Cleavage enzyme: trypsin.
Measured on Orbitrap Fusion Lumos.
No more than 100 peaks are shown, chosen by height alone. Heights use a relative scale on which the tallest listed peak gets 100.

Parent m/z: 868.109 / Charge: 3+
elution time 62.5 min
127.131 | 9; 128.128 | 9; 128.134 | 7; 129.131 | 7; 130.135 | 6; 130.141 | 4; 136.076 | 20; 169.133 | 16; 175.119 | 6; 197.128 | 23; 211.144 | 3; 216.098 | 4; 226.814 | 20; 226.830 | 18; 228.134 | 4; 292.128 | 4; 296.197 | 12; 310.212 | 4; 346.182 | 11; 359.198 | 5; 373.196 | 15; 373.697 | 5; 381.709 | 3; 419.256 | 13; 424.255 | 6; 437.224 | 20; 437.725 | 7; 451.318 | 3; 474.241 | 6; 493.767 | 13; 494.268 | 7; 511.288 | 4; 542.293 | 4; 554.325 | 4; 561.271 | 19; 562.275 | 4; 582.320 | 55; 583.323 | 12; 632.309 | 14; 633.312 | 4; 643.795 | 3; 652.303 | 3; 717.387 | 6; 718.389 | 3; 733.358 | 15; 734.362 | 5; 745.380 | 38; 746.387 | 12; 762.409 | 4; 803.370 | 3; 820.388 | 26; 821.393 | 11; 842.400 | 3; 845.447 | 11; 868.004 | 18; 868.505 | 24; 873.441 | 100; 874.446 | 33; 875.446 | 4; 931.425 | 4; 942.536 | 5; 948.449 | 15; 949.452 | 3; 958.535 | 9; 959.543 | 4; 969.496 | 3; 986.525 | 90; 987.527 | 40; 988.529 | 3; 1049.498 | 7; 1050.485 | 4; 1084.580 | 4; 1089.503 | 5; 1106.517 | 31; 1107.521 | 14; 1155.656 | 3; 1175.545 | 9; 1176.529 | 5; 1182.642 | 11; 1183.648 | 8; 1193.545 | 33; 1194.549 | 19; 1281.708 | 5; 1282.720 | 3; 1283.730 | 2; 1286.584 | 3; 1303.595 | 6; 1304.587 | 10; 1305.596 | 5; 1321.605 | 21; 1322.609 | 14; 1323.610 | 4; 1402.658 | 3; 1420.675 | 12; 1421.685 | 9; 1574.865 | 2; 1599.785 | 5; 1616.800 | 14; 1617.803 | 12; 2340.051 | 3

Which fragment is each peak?
y1 at 175.119 | y3 at 346.182 | y4 at 474.241 | y5 at 561.271 | y6 at 632.309 | y7 at 733.358 | y8 at 820.388 | y9 at 948.449 | y10 at 1049.498 | y11 at 1106.517 | y12 at 1193.545 | y13 at 1321.605 | y14 at 1420.675 | y16 at 1616.800 | b1 at 419.256 | b2 at 582.320 | b3 at 745.380 | b4 at 873.441 | b5 at 986.525 | b7 at 1182.642 | b8 at 1281.708 | y8-NH3 at 803.370 | y9-NH3 at 931.425 | y12-H2O at 1175.545 | y12-NH3 at 1176.529 | y13-H2O at 1303.595 | y13-NH3 at 1304.587 | y13-H2O 2+ at 652.303 | y14-H2O at 1402.658 | b5-NH3 at 969.496 | a2 at 554.325 | a3 at 717.387 | a4 at 845.447 | a5 at 958.535 | int(PV-CO) at 169.133 | int(PV) at 197.128 | int(LP) at 211.144 | int(QS) at 216.098 | int(VQ) at 228.134 | int(YQ) at 292.128 | int(PVV) at 296.197 | int(LPV) at 310.212 | int(PVVQ) at 424.255 | int(PVVQS) at 511.288 | imm(Y) at 136.076 | reporter at 127.131 | reporter at 128.128 | reporter at 128.134 | reporter at 129.131 | reporter at 130.135 | reporter at 130.141 | y5 M+1 at 562.275 | b2 M+1 at 583.323 | y6 M+1 at 633.312 | a3 M+1 at 718.389 | y7 M+1 at 734.362 | b3 M+1 at 746.387 | y8 M+1 at 821.393 | b4 M+1 at 874.446 | b4 M+2 at 875.446 | y9 M+1 at 949.452 | a5 M+1 at 959.543 | b5 M+1 at 987.527 | b5 M+2 at 988.529 | y11 M+1 at 1107.521 | b7 M+1 at 1183.648 | y12 M+1 at 1194.549 | b8 M+1 at 1282.720 | b8 M+2 at 1283.730 | y13-NH3 M+1 at 1305.596 | y13 M+1 at 1322.609 | y13 M+2 at 1323.610 | y14 M+1 at 1421.685 | y16 M+1 at 1617.803

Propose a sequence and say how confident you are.
[TMTpro]-NYYQLPVVQSGTQSTASQGNR
Confidence: high, 99%
Competing matches: none

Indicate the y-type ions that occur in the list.
y1, y3, y4, y5, y6, y7, y8, y9, y10, y11, y12, y13, y14 and y16.